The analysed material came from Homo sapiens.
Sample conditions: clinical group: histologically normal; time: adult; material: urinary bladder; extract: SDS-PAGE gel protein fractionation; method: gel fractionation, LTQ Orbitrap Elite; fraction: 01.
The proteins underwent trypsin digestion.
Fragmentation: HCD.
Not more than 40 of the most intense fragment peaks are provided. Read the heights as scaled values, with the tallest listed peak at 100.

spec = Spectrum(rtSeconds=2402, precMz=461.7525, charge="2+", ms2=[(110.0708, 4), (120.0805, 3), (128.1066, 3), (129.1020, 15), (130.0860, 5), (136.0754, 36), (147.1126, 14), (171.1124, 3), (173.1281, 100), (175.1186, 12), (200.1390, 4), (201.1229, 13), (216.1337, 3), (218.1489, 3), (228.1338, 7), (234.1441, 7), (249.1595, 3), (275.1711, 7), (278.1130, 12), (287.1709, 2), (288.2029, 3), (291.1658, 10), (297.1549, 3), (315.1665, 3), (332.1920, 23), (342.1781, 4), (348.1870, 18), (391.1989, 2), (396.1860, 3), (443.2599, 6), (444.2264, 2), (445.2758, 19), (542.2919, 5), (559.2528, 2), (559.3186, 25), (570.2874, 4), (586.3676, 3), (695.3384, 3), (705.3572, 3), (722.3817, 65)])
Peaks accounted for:
- y(1)-H2O, 129.1020
- y(1)-NH3, 130.0860
- imm(Y), 136.0754
- y(1), 147.1126
- int(LG), 171.1124
- a(2), 173.1281
- y(2)-H2O, 200.1390
- b(2), 201.1229
- y(2), 218.1489
- int(NL), 228.1338
- y(3), 275.1711
- int(YN), 278.1130
- y(4)-NH3, 315.1665
- y(4), 332.1920
- int(NLGG), 342.1781
- int(LYN), 391.1989
- y(5), 445.2758
- y(6)-NH3, 542.2919
- y(6), 559.3186
- b(7), 705.3572
- y(7), 722.3817
Proposed peptide: SLYNLGGAK
Estimated confidence: firm, 99%
Calculated monoisotopic mass: 921.4920 Da
Error: -1.7 ppm
Bond coverage: 7 of 8
From protein: Keratin, type II cytoskeletal 75 (KRT75, O95678)
Neutral mass: 921.490 Da